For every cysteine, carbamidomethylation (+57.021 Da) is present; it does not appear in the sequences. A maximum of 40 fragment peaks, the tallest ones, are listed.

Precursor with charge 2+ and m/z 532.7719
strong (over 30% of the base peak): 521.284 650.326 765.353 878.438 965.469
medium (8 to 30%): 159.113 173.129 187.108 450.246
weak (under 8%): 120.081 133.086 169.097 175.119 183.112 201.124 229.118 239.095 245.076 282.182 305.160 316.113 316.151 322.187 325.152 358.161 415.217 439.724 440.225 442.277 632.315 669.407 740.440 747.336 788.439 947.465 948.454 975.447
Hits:
  VSLN[Deamidated]EAQFR (confident, 99%)
Cleavages seen: 8 of 8
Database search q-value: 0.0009
Protein: Transaldolase (LOC113508324, A0A7E5X3X2)
Observed mass: 1063.529 Da
Order taken from the database: none
Peaks accounted for:
120.08: imm. F
159.11: a2
169.10: b2-H2O
173.13: internal SL-CO
175.12: y1
183.11: internal SL-H2O
187.11: b2
201.12: internal SL
229.12: internal LN[Deamidated]
245.08: internal N[Deamidated]E
282.18: b3-H2O
305.16: y2-NH3
316.11: internal N[Deamidated]EA
316.15: internal SLN[Deamidated]
322.19: y2
358.16: internal LN[Deamidated]E
415.22: b4
439.72: y7^2
450.25: y3
521.28: y4
632.32: y5-H2O
650.33: y5
747.34: y6-H2O
765.35: y6
878.44: y7
947.47: y8-H2O
965.47: y8

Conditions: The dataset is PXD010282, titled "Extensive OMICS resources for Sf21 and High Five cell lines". The study covers Spodoptera frugiperda and Trichoplusia ni. Sample details: strain: High Five; material: cells; extract: tryptic peptides, high pH reversed-phase prefractionated; method: MaxQuant Andromeda peak list, HCD FTMS. The peptides result from digestion with trypsin. Fragment peaks have been charge-reduced to 1+ wherever their charge could be determined.